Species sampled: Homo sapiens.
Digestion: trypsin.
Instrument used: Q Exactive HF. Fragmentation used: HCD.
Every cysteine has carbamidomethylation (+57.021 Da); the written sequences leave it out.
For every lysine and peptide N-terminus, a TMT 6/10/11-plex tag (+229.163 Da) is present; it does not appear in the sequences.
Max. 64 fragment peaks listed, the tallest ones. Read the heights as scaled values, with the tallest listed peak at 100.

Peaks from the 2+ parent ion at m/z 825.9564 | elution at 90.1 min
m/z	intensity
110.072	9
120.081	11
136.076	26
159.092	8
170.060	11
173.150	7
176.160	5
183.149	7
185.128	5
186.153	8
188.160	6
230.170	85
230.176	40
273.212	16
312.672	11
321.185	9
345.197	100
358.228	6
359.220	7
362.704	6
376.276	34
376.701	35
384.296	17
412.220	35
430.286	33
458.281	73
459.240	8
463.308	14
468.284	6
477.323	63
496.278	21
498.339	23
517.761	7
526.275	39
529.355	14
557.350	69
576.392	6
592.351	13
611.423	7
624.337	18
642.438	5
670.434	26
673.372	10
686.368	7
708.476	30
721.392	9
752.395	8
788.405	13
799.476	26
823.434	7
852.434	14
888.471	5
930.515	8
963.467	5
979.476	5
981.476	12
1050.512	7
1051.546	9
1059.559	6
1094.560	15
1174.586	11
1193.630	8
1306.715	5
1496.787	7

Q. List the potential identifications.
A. DIVIEMEDTK (99%)

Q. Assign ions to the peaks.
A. 230.170 [intact tag], 345.197 [b1], 376.276 [y1], 430.286 [a2], 458.281 [b2], 477.323 [y2], 529.355 [a3], 557.350 [b3], 592.351 [y3], 642.438 [a4], 670.434 [b4], 721.392 [y4], 799.476 [b5], 852.434 [y5], 930.515 [b6], 963.467 [y6-H2O], 981.476 [y6], 1059.559 [b7], 1094.560 [y7], 1174.586 [b8], 1193.630 [y8], 1306.715 [y9]